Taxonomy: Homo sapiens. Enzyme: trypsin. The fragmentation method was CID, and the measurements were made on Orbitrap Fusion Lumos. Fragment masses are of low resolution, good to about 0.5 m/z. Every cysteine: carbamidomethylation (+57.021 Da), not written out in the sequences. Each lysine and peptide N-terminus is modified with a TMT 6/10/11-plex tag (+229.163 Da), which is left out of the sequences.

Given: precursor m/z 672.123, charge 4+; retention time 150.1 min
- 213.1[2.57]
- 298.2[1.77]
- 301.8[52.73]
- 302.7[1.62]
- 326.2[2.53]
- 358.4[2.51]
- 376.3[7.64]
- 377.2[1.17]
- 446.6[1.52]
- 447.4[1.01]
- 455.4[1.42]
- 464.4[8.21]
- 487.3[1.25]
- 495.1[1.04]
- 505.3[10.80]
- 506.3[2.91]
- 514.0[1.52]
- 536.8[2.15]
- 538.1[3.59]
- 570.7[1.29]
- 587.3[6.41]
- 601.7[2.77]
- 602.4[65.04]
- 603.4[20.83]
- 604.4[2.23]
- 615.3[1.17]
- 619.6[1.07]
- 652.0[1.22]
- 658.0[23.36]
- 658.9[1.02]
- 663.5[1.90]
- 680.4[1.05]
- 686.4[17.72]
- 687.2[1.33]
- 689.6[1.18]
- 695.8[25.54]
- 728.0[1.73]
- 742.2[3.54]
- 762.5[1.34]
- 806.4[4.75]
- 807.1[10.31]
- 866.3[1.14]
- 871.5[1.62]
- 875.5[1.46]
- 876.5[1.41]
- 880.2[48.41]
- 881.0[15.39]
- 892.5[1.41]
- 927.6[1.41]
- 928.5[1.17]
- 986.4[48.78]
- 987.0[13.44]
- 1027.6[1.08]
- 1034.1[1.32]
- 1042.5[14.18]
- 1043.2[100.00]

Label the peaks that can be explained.
376.3 is y1 +K, 505.3 is y2 +E, 602.4 is y3 +P, 301.8 is y3++, 464.4 is y6++ +PDI, 742.2 is b11++, 806.4 is b12++ +E, 880.2 is b13++ +F, 587.3 is b13+++, 986.4 is b15++ +PD, 658.0 is b15+++, 1042.5 is b16++ +I, 695.8 is b16+++, 377.2 is y1 isotope, 506.3 is y2 isotope, 603.4 is y3 isotope

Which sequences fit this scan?
#1 LHAIIDPNHEIEFPDIPEK - 99%

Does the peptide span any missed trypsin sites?
Zero.

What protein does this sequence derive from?
Dual specificity protein kinase TTK (TTK, P33981), residues 744 to 762.

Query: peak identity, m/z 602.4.
m/z 602.4, ion y3, the last 3 residues (PEK), charge 1+.